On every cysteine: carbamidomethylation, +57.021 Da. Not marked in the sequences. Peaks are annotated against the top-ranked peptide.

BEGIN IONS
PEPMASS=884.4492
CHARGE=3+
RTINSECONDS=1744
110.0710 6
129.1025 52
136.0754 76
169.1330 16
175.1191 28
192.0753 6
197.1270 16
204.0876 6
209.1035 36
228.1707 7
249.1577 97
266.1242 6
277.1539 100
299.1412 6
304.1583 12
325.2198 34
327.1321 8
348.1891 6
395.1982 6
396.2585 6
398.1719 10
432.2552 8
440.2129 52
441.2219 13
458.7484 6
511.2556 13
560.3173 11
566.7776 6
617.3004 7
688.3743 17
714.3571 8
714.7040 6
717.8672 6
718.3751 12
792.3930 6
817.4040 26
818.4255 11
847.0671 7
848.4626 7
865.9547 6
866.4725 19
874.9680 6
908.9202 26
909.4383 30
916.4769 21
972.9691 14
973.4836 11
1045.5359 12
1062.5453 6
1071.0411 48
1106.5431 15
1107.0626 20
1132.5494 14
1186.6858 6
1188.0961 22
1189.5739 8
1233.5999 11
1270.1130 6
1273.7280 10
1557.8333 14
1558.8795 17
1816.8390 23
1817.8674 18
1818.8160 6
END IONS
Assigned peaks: 136.0754 -> Y immonium, 169.1330 -> int PV-CO, 175.1191 -> y1, 197.1270 -> int PV, 228.1707 -> int VK, 249.1577 -> a2, 277.1539 -> b2, 304.1583 -> y2, 325.2198 -> int PVK, 327.1321 -> int YY, 396.2585 -> int APVK, 432.2552 -> y3, 440.2129 -> b3, 458.7484 -> y7 2+, 511.2556 -> b4, 560.3173 -> y4, 566.7776 -> y9 2+, 617.3004 -> y10 2+, 688.3743 -> y5, 792.3930 -> y20 3+, 817.4040 -> y6, 818.4255 -> b7-NH3, 908.9202 -> y15 2+, 909.4383 -> b16-NH3 2+, 916.4769 -> y7, 972.9691 -> y16 2+, 973.4836 -> b17-H2O 2+, 1045.5359 -> y8, 1062.5453 -> y18-NH3 2+, 1071.0411 -> y18 2+, 1106.5431 -> y19 2+, 1132.5494 -> y9, 1188.0961 -> y20 2+, 1233.5999 -> y10, 1816.8390 -> y15, 1817.8674 -> b16-NH3
Peptide call: IYYAPVKPLEEDTSEVEQQKER (firm, 99%)
Formula: C117H183N29O41
Calculated mass: 2650.3126 Da
Mass error: +5.0 ppm
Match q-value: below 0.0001
Neutral mass: 2650.326 Da
Order not shown by the fragments: I1-Y2, P5-V6, P8-D12

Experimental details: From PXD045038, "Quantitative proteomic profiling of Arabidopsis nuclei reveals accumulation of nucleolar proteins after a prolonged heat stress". Organism of origin: Arabidopsis thaliana. Experimental condition: strain: Col-0; material: seedling nuclei; time: 15-day-old seedlings; medium: MS medium with 1% sucrose; extract: nuclear protein extract. The proteins underwent trypsin digestion. Acquisition was done on Q Exactive Plus.